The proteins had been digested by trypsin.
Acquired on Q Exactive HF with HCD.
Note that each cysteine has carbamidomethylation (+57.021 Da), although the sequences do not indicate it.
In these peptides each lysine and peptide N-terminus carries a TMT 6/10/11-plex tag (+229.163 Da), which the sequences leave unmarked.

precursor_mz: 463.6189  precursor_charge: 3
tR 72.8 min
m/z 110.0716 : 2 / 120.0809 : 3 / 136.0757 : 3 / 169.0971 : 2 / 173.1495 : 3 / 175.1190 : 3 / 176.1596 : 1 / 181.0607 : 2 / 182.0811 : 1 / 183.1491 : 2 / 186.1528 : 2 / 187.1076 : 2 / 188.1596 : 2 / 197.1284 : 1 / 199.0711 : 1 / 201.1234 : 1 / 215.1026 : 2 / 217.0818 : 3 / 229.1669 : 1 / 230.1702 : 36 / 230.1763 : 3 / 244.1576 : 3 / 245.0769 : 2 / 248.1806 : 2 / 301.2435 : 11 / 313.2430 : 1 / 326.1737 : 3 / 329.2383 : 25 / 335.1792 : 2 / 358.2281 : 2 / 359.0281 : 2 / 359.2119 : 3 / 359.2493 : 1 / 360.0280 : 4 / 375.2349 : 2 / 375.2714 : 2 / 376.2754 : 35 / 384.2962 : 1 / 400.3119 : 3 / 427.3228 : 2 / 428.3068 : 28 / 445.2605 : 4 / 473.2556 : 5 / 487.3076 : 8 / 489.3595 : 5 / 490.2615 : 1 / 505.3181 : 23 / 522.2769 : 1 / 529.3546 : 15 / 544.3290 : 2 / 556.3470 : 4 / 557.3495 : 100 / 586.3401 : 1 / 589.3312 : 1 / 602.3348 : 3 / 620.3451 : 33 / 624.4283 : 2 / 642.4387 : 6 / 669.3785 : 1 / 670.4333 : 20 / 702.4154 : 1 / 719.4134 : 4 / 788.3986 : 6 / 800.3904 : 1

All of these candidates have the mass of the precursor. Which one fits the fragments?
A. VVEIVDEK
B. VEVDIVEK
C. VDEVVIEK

VVEIVDEK, candidate A.

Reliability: 99%
Explained peaks: 557.3495 = b3, 230.1702 = cleaved tag, 376.2754 = y1, 620.3451 = y3, 428.3068 = b2, 329.2383 = b1, 505.3181 = y2, 670.4333 = b4, 529.3546 = a3, 301.2435 = a1, 487.3076 = y2-H2O, 642.4387 = a4, 719.4134 = y4, 400.3119 = a2, 602.3348 = y3-H2O, 217.0818 = internal-DE-CO, 244.1576 = y2-H2O(2+), 187.1076 = internal-VD-CO, 215.1026 = internal-VD, 245.0769 = internal-DE, 359.2493 = y1-NH3